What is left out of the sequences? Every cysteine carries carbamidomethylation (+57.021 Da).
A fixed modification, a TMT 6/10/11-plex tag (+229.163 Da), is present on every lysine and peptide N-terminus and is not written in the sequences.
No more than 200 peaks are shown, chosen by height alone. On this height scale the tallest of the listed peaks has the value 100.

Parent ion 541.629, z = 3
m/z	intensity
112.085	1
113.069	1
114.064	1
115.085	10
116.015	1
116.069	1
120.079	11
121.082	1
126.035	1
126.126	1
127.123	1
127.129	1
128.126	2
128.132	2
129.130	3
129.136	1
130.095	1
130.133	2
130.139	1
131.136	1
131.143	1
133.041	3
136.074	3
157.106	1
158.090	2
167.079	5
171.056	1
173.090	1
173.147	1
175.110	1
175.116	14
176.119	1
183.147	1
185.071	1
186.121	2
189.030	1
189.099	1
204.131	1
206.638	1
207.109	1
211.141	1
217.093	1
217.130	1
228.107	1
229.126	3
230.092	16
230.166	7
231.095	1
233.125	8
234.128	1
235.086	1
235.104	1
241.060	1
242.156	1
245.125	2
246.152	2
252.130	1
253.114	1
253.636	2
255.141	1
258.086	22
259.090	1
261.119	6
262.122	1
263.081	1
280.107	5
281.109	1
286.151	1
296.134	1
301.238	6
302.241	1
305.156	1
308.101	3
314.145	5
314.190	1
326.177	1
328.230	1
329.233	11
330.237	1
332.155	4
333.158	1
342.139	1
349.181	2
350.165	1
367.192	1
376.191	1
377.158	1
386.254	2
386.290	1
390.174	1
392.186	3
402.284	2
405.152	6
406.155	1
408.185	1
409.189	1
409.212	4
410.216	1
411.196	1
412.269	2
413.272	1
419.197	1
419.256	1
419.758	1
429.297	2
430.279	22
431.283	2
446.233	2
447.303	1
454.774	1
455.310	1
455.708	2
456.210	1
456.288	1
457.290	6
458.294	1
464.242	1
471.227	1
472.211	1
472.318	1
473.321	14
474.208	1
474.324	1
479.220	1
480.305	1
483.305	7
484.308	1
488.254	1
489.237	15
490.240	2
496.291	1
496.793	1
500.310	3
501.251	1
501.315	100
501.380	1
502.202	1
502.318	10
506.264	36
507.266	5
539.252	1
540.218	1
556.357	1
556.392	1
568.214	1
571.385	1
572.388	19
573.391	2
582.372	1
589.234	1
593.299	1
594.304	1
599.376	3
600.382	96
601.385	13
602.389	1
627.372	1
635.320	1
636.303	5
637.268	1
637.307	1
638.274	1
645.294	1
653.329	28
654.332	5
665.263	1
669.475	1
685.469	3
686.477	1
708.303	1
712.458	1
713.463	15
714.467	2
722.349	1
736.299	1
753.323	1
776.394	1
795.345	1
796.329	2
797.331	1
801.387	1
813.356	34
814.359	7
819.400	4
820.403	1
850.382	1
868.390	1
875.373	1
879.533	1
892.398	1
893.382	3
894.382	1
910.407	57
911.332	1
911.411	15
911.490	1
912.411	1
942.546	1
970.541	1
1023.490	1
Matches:
* VTAVIPCFPYAR	secure
Modifications: only the fixed ones; Formula: C73[13C]4H120N17[15N]O18S; Monoisotopic mass: 1621.8853 Da; Share of listed intensity explained: 88%; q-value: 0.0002; Neutral mass: 1621.865 Da; Stretches of unproven order: none
Annotation:
112.085  imm. R-NH3
120.079  imm. F
121.082  imm. F iso1
126.126  tag reporter
127.123  tag reporter
127.129  tag reporter
128.126  tag reporter
128.132  tag reporter
129.130  tag reporter
129.136  tag reporter
130.133  tag reporter
130.139  tag reporter
131.136  tag reporter
131.143  tag reporter
133.041  imm. C(cam)
136.074  imm. Y
157.106  y1-H2O
158.090  y1-NH3
173.090  internal TA
175.116  y1
176.119  y1 iso1
183.147  internal IP-CO
207.109  internal YA-CO
211.141  internal IP
229.126  y2-NH3
230.092  internal PC-CO
230.166  intact tag
231.095  internal PC-CO iso1
233.125  internal PY-CO
234.128  internal PY-CO iso1
235.104  internal YA
245.125  y4-NH3²⁺
246.152  y2
253.636  y4²⁺
258.086  internal PC
259.090  internal PC iso1
261.119  internal PY
262.122  internal PY iso1
280.107  internal CF-CO
281.109  internal CF-CO iso1
301.238  a1
302.241  a1 iso1
308.101  internal CF
329.233  b1
330.237  b1 iso1
332.155  internal PYA
333.158  internal PYA iso1
392.186  y3-NH3
402.284  a2
405.152  internal PCF
406.155  internal PCF iso1
408.185  internal FPY
409.189  internal FPY iso1
409.212  y3
410.216  y3 iso1
412.269  b2-H2O
413.272  b2-H2O iso1
430.279  b2
431.283  b2 iso1
455.708  y7²⁺
456.210  y7²⁺ iso1
473.321  a3
474.324  a3 iso1
479.220  internal FPYA
483.305  b3-H2O
484.308  b3-H2O iso1
488.254  y4-H2O
489.237  y4-NH3
490.240  y4-NH3 iso1
501.315  b3
502.202  internal PCFP
502.318  b3 iso1
506.264  y4
507.266  y4 iso1
568.214  internal CFPY
572.388  a4
573.391  a4 iso1
582.372  b4-H2O
600.382  b4
601.385  b4 iso1
602.389  b4 iso2
636.303  y5-NH3
637.307  y5-NH3 iso1
653.329  y5
654.332  y5 iso1
665.263  internal PCFPY
685.469  a5
686.477  a5 iso1
713.463  b5
714.467  b5 iso1
736.299  internal PCFPYA
796.329  y6-NH3
797.331  y6-NH3 iso1
813.356  y6
814.359  y6 iso1
893.382  y7-NH3
894.382  y7-NH3 iso1
910.407  y7
911.411  y7 iso1
912.411  y7 iso2
942.546  a7
970.541  b7
1023.490  y8

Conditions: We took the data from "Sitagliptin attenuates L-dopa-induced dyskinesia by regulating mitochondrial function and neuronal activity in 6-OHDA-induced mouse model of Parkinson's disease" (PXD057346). The material is from Mus musculus. Experimental condition: run type: fraction series; material: striatum; mixed conditions: vehicle + L-dopa and sitagliptin + L-dopa; fraction: fraction 03. Protease: trypsin. Measured on Orbitrap Exploris 240 (HCD).